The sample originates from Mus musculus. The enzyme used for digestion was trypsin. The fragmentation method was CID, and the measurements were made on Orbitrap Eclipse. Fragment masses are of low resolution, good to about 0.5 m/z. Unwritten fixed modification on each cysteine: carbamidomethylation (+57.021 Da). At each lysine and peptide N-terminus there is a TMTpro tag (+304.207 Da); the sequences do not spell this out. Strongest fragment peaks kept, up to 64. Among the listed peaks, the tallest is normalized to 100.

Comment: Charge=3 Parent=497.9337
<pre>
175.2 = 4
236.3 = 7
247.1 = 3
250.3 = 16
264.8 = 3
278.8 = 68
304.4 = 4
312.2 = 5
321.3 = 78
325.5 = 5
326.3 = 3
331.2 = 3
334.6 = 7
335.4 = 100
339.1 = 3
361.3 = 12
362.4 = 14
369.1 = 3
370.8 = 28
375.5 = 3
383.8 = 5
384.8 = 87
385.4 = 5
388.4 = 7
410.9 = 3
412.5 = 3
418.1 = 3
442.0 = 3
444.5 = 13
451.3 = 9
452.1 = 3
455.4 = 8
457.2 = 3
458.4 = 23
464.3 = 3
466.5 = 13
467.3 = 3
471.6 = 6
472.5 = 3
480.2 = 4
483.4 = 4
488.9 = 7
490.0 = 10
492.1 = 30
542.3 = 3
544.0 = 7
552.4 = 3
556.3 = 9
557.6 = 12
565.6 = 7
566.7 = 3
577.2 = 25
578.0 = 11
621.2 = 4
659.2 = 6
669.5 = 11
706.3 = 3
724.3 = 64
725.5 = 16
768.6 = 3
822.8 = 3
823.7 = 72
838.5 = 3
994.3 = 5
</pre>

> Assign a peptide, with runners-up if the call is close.
1) GHGIVFSEGER (0.99)

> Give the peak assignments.
y1 at 175.2, b2^2+ at 250.3, b3^2+ at 278.8, y2 at 304.4, b4^2+ at 335.4, y3 at 361.3, b1 at 362.4, b5^2+ at 384.8, y7^2+ at 412.5, b6^2+ at 458.4, y4 at 490.0, precursor-H2O^3+ at 492.1, b3 at 556.3, b8-H2O^2+ or y10-NH3^2+ at 557.6, y5 at 577.2, y5 isotope at 578.0, b4 at 669.5, y6 at 724.3, b5 at 768.6, y7 at 823.7